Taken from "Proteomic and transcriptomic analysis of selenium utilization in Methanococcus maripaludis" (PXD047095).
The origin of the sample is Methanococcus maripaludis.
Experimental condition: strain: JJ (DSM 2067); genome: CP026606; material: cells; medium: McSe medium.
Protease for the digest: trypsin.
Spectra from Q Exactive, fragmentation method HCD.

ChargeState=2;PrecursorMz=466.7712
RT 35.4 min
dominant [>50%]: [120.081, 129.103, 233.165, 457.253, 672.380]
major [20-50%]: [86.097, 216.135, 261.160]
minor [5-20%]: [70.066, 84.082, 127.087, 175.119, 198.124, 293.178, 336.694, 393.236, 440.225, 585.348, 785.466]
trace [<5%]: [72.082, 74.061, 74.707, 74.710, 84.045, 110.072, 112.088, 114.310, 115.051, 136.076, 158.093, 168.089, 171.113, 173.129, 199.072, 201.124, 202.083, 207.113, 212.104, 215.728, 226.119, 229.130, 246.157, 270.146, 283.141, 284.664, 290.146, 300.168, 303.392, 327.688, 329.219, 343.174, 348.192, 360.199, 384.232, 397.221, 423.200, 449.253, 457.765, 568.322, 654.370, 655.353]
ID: FLSKPNAR, probability 0.99
Modifications: none
Chemical formula: C42H69N13O11
Calculated monoisotopic mass: 931.5240 Da
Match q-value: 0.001
Ions assigned: 175.119 is y1, 246.157 is y2, 360.199 is y3, 457.253 is y4, 229.130 is y4++, 585.348 is y5, 293.178 is y5++, 672.380 is y6, 336.694 is y6++, 785.466 is y7, 393.236 is y7++, 261.160 is b2, 348.192 is b3, 158.093 is y1-NH3, 343.174 is y3-NH3, 440.225 is y4-NH3, 568.322 is y5-NH3, 284.664 is y5-NH3++, 654.370 is y6-H2O, 655.353 is y6-NH3, 327.688 is y6-H2O++, 384.232 is y7-H2O++, 233.165 is a2, 457.765 is prec-H2O++, 173.129 is internal LS-CO, 198.124 is internal SK-H2O, 201.124 is internal LS, 212.104 is internal PN, 216.135 is internal SK, 283.141 is internal PNA, 329.219 is internal LSK, 70.066 is imm(P), 84.082 is imm(K-NH3), 86.097 is imm(L/I), 112.088 is imm(R-NH3), 120.081 is imm(F)